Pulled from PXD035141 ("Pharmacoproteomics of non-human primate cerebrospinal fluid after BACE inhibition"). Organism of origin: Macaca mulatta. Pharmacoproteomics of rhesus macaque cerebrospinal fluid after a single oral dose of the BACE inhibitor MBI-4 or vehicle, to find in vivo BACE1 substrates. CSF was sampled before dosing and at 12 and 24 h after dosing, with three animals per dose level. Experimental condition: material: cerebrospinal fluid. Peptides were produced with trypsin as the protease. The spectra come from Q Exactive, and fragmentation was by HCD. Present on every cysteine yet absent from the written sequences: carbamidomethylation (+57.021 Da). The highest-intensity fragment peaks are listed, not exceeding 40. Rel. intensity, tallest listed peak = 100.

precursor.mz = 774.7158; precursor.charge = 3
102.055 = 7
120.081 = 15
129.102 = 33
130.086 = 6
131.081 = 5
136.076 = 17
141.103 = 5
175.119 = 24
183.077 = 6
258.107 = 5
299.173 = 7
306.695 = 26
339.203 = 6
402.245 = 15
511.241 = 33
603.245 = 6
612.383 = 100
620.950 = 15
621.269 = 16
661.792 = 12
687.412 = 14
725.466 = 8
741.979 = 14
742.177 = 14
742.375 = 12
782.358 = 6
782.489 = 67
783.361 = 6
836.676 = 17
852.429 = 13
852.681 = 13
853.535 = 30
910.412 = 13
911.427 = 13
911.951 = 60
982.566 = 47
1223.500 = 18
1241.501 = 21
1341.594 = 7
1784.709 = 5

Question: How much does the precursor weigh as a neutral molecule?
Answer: The neutral mass is 2321.126 Da, from (m/z − 1.00728) × 3.

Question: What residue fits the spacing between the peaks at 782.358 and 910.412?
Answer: For a gap of 128.054, the match is glutamine (Q), with residue mass 128.059.

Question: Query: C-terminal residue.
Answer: Arginine, written R.

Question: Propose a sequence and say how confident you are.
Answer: {"(-17.03)-QGWRPSSQEDSVEAGLPLQVR": "90%"}

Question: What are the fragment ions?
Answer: 102.055 (imm. E); 175.119 (y1); 258.107 (int. QE); 306.695 (y5(2+)); 339.203 (int. PLQ); 402.245 (y3); 511.241 (b4); 612.383 (y5); 661.792 (b12-H2O(2+)); 725.466 (y6); 782.358 (b7); 782.489 (y7); 910.412 (b8); 982.566 (y9); 1223.500 (b11-H2O)

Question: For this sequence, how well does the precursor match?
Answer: That is an error of -6.2 ppm, since the calculated m/z is 774.7206.

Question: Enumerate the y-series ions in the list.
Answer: y1, y3, y5, y6, y7 and y9.

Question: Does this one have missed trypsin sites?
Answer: None were missed.

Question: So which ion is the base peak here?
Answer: The peak at m/z 612.383 is the ion y5, which here means the last 5 residues (PLQVR), charge 1+.